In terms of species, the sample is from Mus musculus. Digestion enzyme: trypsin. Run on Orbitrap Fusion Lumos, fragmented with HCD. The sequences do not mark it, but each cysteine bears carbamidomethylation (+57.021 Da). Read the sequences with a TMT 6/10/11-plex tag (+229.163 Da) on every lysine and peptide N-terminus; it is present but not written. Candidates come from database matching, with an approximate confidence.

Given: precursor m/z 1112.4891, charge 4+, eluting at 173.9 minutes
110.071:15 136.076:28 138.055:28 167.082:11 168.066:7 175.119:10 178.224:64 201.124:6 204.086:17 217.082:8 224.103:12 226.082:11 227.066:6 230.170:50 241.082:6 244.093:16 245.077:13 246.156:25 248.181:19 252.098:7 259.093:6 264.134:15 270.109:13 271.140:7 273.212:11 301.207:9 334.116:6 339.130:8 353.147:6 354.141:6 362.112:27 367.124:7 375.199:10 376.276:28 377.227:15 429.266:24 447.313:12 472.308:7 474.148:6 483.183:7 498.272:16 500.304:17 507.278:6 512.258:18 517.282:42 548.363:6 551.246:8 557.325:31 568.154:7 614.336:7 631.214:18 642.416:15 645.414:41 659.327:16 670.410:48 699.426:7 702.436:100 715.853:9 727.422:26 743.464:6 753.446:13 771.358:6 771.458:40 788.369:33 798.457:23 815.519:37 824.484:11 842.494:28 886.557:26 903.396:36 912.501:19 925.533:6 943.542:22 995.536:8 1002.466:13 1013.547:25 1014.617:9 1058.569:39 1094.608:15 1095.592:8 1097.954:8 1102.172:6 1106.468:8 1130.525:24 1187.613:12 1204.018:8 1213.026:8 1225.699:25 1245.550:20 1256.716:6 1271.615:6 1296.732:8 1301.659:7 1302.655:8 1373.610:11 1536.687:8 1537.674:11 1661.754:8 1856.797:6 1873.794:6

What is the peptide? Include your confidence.
  AQAGLTATDENEDDLGLPPS[Phospho]PGDSSYYQDQVDEFHEAR (highly likely)
  AQAGLTATDENEDDLGLPPSPGDS[Phospho]SYYQDQVDEFHEAR (less likely)
Localization is not certain.

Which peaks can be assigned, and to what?
y1+ 175.119, y2+ 246.156, y3+ 375.199, y4+ 512.258, y5+ 659.327, y6+ 788.369, y7+ 903.396, y8+ 1002.466, y9+ 1130.525, y10+ 1245.550, y11+ 1373.610, y12+ 1536.687, y15+ 1873.794, b1+ 301.207, b2+ 429.266, b3+ 500.304, b4+ 557.325, b5+ 670.410, b6+ 771.458, b7+ 842.494, b8+ 943.542, b9+ 1058.569, b10+ 1187.613, b11+ 1301.659, y19-H3PO4++ 1106.468, b6-H2O+ 753.446, b7-H2O+ 824.484, b8-H2O+ 925.533, a1+ 273.212, a3+ 472.308, a5+ 642.416, a6+ 743.464, int PGD 270.109, int PPS[Phospho] 362.112, int NEDD 474.148, int PPS[Phospho]PGD 631.214, imm(H) 110.071, imm(Y) 136.076, tag ion 230.170, b11+ M+1 1302.655

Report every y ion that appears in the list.
y1, y2, y3, y4, y5, y6, y7, y8, y9, y10, y11, y12 and y15.